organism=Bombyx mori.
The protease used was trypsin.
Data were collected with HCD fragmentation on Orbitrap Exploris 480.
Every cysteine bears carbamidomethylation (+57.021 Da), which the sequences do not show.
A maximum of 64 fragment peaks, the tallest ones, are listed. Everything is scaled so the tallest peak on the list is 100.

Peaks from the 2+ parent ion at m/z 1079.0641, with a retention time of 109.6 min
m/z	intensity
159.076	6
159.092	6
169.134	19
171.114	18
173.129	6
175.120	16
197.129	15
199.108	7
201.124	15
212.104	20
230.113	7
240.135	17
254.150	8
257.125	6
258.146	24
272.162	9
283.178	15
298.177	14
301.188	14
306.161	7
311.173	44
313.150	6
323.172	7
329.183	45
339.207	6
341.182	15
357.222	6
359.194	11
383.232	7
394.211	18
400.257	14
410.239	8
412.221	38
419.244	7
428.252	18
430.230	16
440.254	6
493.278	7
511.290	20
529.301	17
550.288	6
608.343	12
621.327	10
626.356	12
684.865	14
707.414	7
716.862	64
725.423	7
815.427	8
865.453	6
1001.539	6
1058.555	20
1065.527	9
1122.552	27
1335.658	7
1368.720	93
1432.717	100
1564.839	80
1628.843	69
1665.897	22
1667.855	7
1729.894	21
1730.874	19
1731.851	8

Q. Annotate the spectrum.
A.
int(AS) 159.08
int(PV-CO) 169.13
b_2 171.11
int(VT-CO) 173.13
y_1 175.12
int(PV) 197.13
int(TP) 199.11
int(VT) 201.12
int(PGG) 212.10
int(ASA) 230.11
b_3-H2O 240.14
int(VPG) 254.15
b_3 258.15
int(AVT) 272.16
int(VTP) 298.18
a_4 301.19
y_2 306.16
b_4-H2O 311.17
b_4 329.18
int(SAVT) 359.19
a_5 400.26
b_5-H2O 410.24
y_3 419.24
b_5 428.25
b_6-H2O 511.29
b_6 529.30
y_4 550.29
b_7-H2O 608.34
y_5 621.33
b_7 626.36
y_14-CH4SO++ 684.87
b_8-H2O 707.41
y_14++ 716.86
b_8 725.42
y_17++ 865.45
y_10-CH4SO 1058.56
y_9 1065.53
y_10 1122.55
y_13 1335.66
y_14-CH4SO 1368.72
y_14 1432.72
y_16-CH4SO 1564.84
y_16 1628.84
y_17-CH4SO 1665.90
y_17 1729.89

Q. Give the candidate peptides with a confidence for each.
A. VASAVTPVPGGVGPM(+15.99)TVAMLMR
Estimated probability: 90%
Other possibilities: VASAVTPVPGGVGPMTVAM(+15.99)LMR (10%)

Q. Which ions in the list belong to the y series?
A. y1, y2, y3, y4, y5, y9, y10, y13, y14, y16 and y17.